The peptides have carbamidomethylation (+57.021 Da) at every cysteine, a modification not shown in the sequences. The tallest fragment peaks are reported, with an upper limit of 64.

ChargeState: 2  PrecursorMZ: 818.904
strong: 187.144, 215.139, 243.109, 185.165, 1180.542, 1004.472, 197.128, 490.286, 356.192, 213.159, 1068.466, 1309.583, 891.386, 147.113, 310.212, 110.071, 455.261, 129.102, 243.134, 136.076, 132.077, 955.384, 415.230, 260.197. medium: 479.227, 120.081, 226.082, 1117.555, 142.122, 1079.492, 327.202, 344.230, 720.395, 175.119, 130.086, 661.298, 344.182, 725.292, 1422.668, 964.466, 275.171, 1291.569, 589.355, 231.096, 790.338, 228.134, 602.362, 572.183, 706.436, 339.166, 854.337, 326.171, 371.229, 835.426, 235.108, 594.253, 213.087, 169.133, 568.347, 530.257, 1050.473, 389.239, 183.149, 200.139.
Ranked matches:
#1 ITIETDEDMVTEIK (0.99)
Monoisotopic mass: 1635.7913 Da
Share of listed intensity explained: 42%
Bonds covered: 12 of 13
Neutral mass: 1635.793 Da
Residues whose order the peaks leave open: I1-T2
Peak identities:
a2: 187.144
b2: 215.139
y10: 1180.542
b2-18: 197.128
y4: 490.286
y11: 1309.583
y1: 147.113
b3-18: 310.212
y1-18: 129.102
y2: 260.197
y9: 1079.492
y6: 720.395
y1-17: 130.086
int(TIE): 344.182
y12: 1422.668
y8: 964.466
y11-18: 1291.569
y5: 589.355
int(TIE-18): 326.171
y3-18: 371.229
y7: 835.426
y3: 389.239

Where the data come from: Organisms in this study: Spodoptera frugiperda and Trichoplusia ni. Sample conditions: strain: Sf21; material: cells; extract: tryptic peptides, high pH reversed-phase prefractionated; method: MaxQuant Andromeda peak list, HCD FTMS. Enzyme: trypsin. The peak lists were processed by MaxQuant, which moves fragments of known charge to their 1+ m/z.